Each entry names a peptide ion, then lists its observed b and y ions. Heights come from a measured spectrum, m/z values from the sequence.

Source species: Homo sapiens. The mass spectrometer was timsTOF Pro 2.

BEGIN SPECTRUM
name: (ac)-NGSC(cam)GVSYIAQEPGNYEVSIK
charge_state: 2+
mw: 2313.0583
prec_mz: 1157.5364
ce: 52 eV
#Ion m/z	height	Ion
1447.743	0.36	y13
1334.659	0.24	y12
1308.552	0.33	b12
1263.622	0.18	y11
1135.563	0.34	y10
1051.451	0.33	b10
1006.520	0.53	y9
980.414	0.45	b9
909.468	0.65	y8
852.446	0.27	y7
738.403	0.65	y6
704.267	0.36	b7
575.340	0.33	y5
461.145	0.29	b4
446.297	0.42	y4
347.229	1.00	y3
END SPECTRUM

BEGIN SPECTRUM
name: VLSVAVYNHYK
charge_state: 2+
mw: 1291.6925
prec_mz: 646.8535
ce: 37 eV
#Ion m/z	height	Ion
1193.631	0.22	y10
1080.547	0.36	y9
993.515	0.32	y8
894.447	1.00	y7
823.410	0.81	y6
724.341	0.43	y5
561.278	0.19	y4
470.297	0.18	b5
447.235	0.36	y3
300.192	0.14	b3
213.160	0.22	b2
END SPECTRUM

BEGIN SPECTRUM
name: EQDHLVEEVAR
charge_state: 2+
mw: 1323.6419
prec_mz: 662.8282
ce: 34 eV
#Ion m/z	height	Ion
1079.500	0.08	b9
1067.548	0.25	y9
980.432	0.14	b8
952.521	0.45	y8
851.389	0.19	b7
815.462	0.44	y7
722.347	0.13	b6
702.378	0.07	y6
623.278	0.21	b5
603.310	1.00	y5
510.194	0.33	b4
474.267	0.23	y4
373.135	0.19	b3
345.224	0.22	y3
246.156	0.29	y2
END SPECTRUM